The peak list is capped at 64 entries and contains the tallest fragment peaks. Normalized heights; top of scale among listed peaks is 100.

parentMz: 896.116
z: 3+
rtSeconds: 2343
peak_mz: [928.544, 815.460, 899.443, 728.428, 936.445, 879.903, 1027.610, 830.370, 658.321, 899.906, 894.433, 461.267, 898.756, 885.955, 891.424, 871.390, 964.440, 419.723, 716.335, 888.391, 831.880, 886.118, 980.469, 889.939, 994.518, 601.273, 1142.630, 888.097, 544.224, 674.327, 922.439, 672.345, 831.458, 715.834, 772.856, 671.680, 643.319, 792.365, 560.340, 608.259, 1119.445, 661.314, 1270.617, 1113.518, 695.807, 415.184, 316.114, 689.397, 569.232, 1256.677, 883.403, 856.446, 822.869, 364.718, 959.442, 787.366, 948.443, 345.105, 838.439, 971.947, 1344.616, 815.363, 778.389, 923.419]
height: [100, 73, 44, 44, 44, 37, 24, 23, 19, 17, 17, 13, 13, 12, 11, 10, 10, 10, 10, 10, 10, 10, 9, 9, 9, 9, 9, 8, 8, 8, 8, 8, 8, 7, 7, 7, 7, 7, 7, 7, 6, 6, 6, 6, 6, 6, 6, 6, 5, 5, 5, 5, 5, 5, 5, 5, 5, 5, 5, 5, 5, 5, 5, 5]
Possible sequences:
#1 [Delta:H(2)C(2)]-SSDVEKDKSEAIDNDVISPAVGSGIK - 60%
Precursor neutral mass: 2685.326 Da
Peak annotations: b3 316.114, int(DND) 345.105, y8^2+ 364.718, b4 415.184, y5 461.267, b5 544.224, y6 560.340, b12^2+ 658.321, b13^2+ 715.834, b13^2+ isotope 716.335, y8 728.428, b14^2+ 772.856, y9 815.460, b15^2+ 830.370, b16-NH3^2+ 871.390, b16^2+ 879.903, y10 928.544, b17^2+ 936.445, y11 1027.610, y12 1142.630, y13 1256.677, b25^2+ 1270.617

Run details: The sample derives from Arabidopsis thaliana. Recorded for this sample: extract: IgG bead affinity purification, in-gel tryptic digest. Proteolytic enzyme: trypsin. Spectra were acquired on maXis.